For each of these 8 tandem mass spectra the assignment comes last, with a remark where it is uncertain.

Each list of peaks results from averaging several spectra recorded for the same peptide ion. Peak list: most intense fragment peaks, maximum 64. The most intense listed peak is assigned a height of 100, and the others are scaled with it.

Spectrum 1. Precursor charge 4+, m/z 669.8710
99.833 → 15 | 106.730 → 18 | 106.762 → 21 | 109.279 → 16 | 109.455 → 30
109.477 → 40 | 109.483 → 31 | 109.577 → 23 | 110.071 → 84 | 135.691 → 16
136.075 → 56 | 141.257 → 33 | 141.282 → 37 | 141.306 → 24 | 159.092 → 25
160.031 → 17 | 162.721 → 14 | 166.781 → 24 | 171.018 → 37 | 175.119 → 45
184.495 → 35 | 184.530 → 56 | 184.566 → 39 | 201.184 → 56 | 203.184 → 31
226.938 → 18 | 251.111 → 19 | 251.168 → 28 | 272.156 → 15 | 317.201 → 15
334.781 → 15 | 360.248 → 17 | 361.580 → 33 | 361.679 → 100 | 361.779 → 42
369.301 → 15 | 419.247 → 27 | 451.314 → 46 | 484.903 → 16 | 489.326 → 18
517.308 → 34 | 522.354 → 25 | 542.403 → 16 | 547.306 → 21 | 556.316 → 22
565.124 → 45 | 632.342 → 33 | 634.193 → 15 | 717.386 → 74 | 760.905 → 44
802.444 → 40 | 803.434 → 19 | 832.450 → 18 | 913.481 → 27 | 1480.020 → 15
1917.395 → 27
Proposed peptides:
* (+304.21)-NAGIELRPYDSILQGIDSLAAR	0.90
Mods: an iTRAQ 8-plex tag on the N-terminus; Order taken from the database: A2-G3, I4-D10, I12-Q14, G15-I16, S18-L19
Matched peaks:
Imm-Y	136.075
y1	175.119
internal-SLA	272.156
y3	317.201
b1	419.247
y5	517.308
b3	547.306
y6	632.342
b10++	717.386
b11++	760.905
y8	802.444
y8 isotope	803.434
y9-NH3	913.481

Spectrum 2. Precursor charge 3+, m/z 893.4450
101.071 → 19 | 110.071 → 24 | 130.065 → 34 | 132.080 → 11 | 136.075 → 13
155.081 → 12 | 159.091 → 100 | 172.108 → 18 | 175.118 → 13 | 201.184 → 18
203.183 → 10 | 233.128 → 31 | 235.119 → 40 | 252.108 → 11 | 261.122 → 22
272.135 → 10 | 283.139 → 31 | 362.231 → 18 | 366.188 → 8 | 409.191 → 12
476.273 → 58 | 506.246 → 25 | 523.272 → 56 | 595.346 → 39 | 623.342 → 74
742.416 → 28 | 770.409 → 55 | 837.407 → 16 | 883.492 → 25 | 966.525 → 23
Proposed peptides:
* (+304.21)-GNFFLTWEPGQPYWQPHNR	0.90
Mods: an iTRAQ 8-plex tag on the N-terminus; Order taken from the database: T6-Y13, W14-Q15, P16-N18
Matched peaks:
Imm-Q	101.071
Imm-H	110.071
Imm-Y	136.075
internal-PG	155.081
Imm-W	159.091
y1	175.118
internal-PY-CO	233.128
internal-PH	235.119
internal-HN	252.108
internal-PY	261.122
y2-NH3	272.135
internal-PGQ	283.139
b1	362.231
y3-NH3	409.191
b2	476.273
y4-NH3	506.246
y4	523.272
a3	595.346
b3	623.342
a4	742.416
b4	770.409
y6	837.407
b5	883.492
b6-H2O	966.525

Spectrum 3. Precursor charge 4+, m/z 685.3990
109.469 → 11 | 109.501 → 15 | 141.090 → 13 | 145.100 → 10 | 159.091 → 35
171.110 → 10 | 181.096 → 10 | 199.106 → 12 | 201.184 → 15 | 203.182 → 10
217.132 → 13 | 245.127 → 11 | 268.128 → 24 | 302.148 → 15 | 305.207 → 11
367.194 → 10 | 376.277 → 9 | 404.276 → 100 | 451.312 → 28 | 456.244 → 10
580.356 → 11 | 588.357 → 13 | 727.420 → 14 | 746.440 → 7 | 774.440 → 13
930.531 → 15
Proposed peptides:
* (+304.21)-VPSWVGIPTSVALPFGVFEK(+304.21)	0.90
Mods: an iTRAQ 8-plex tag on the N-terminus and an iTRAQ 8-plex tag on K20; Order taken from the database: P2-S3, V5-G6, I7-V17
Matched peaks:
Imm-W	159.091
internal-GI	171.110
internal-PT-H2O	181.096
internal-PT	199.106
internal-PF-CO	217.132
internal-PF	245.127
internal-PFG	302.148
intact tag	305.207
a1	376.277
b1	404.276
y1	451.312
internal-PTSVA	456.244
y2	580.356
b3	588.357
y3	727.420
a4	746.440
b4	774.440
b6	930.531

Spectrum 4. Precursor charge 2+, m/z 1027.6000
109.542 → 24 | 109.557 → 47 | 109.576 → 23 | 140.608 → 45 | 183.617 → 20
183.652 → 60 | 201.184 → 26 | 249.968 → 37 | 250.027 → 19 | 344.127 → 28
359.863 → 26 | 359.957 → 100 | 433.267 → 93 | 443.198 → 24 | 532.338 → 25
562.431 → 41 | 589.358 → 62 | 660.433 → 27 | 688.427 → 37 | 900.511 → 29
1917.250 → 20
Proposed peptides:
* (+304.21)-QVGVPDMVVFLNK(+304.21)	0.90
Mods: an iTRAQ 8-plex tag on the N-terminus and an iTRAQ 8-plex tag on K13; Order taken from the database: P5-D6, M7-K13
Matched peaks:
internal-PDM	344.127
b1	433.267
internal-VPDM	443.198
b2	532.338
b3	589.358
y3-H2O	660.433
b4	688.427
b6	900.511

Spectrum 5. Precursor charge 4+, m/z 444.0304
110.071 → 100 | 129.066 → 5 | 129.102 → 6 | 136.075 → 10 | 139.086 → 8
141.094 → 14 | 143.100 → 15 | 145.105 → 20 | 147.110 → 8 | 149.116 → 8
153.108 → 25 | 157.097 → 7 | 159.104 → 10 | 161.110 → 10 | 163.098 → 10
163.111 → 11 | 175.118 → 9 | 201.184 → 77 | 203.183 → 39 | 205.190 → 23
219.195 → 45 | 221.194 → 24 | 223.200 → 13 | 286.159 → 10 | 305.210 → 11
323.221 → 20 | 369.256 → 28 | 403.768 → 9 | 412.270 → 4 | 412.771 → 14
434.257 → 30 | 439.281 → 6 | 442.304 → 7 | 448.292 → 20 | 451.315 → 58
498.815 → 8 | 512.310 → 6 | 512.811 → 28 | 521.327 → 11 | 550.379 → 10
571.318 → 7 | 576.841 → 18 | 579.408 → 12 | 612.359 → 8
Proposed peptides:
* (+304.21)-K(+304.21)SAEQAVK(+304.21)	0.99
Mods: an iTRAQ 8-plex tag on the N-terminus, an iTRAQ 8-plex tag on K1 and an iTRAQ 8-plex tag on K8; Order taken from the database: none
Matched peaks:
intact tag	305.210
b1++	369.256
b2-H2O++	403.768
b2++	412.771
b3-H2O++	439.281
b3++	448.292
y1	451.315
b4++	512.811
y2	550.379
b5++	576.841
b6++	612.359

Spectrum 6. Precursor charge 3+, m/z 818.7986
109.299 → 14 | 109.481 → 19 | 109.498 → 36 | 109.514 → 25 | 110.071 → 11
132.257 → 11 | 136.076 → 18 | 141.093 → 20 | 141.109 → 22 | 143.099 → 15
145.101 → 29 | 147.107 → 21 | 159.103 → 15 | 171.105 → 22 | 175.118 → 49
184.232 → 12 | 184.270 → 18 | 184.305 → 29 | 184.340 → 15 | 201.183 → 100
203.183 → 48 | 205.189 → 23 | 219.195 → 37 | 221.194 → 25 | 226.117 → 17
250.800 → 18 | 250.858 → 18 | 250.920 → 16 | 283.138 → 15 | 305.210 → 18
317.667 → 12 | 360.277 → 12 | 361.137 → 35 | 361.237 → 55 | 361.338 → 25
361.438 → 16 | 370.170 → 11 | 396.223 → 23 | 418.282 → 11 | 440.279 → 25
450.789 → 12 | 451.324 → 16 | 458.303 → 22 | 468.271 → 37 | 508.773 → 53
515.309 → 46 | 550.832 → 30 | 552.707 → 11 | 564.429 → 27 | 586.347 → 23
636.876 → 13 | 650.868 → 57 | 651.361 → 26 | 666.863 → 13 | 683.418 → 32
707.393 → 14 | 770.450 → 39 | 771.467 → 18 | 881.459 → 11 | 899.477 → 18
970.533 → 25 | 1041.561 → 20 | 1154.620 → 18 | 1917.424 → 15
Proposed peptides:
* (+304.21)-YK(+304.21)EAAELAAESPQGILR	0.99
Mods: an iTRAQ 8-plex tag on the N-terminus and an iTRAQ 8-plex tag on K2; Order taken from the database: A5-E6, G14-L16
Matched peaks:
Imm-Y	136.076
y1	175.118
internal-PQG	283.138
intact tag	305.210
internal-SPQG	370.170
internal-PQGI	396.223
a1	440.279
b2++	450.789
y4	458.303
b1	468.271
b3++	515.309
b4++	550.832
y5	586.347
b6++	650.868
b6++ isotope	651.361
y6	683.418
b7++	707.393
y7	770.450
y7 isotope	771.467
y8-H2O	881.459
y8	899.477
y9	970.533
y10	1041.561
y11	1154.620

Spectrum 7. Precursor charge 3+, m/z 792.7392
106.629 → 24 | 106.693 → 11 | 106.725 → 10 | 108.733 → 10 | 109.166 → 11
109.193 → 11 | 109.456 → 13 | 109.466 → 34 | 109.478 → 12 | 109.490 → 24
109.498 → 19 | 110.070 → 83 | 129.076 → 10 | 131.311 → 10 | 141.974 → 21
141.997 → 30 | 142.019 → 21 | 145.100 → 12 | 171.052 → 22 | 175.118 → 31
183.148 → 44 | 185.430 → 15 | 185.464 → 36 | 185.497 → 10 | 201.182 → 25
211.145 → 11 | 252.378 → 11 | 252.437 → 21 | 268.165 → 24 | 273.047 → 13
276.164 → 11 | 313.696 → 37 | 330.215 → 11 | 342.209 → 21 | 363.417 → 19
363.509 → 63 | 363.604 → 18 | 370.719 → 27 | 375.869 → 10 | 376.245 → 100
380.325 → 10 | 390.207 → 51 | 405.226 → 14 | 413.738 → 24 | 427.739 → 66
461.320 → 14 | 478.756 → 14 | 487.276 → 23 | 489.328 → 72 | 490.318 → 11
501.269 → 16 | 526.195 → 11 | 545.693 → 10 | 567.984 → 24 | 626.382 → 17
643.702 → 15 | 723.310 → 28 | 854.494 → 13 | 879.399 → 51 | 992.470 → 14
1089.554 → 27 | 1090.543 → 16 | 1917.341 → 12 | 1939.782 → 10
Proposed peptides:
* (+304.21)-AIHGGNFQGTPIGVSMDNTR	0.50
* (+304.21)-AIHGGNFQGTPIGVAM(+15.99)DNTR	0.50
The fragments do not clearly separate these candidates.
Matched peaks (first sequence):
Imm-H	110.070
y1	175.118
internal-PI-CO	183.148
internal-PI	211.145
internal-PIG	268.165
y2	276.164
b3++	313.696
b4++	342.209
b5++	370.719
b1	376.245
y3	390.207
b6++	427.739
b2	489.328
b7++	501.269
b3	626.382
y6	723.310
b6	854.494
y8	879.399
y9	992.470
y10	1089.554
y10 isotope	1090.543

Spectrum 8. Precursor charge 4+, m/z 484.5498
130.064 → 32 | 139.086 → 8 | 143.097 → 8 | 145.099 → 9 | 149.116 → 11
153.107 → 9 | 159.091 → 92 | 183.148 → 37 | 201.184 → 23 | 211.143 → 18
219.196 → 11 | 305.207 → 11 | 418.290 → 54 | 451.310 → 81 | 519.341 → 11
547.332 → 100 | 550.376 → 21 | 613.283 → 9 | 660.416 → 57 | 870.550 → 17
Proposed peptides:
* (+304.21)-IELPLWTDIVK(+304.21)	0.99
Mods: an iTRAQ 8-plex tag on the N-terminus and an iTRAQ 8-plex tag on K11; Order taken from the database: P4-L5, W6-I9
Matched peaks:
Imm-W	159.091
internal-LP-CO	183.148
internal-LP	211.143
intact tag	305.207
b1	418.290
y1	451.310
a2	519.341
b2	547.332
y2	550.376
internal-PLWTD	613.283
b3	660.416
b5	870.550

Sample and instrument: Organism: Arabidopsis thaliana. Dissociation method: HCD.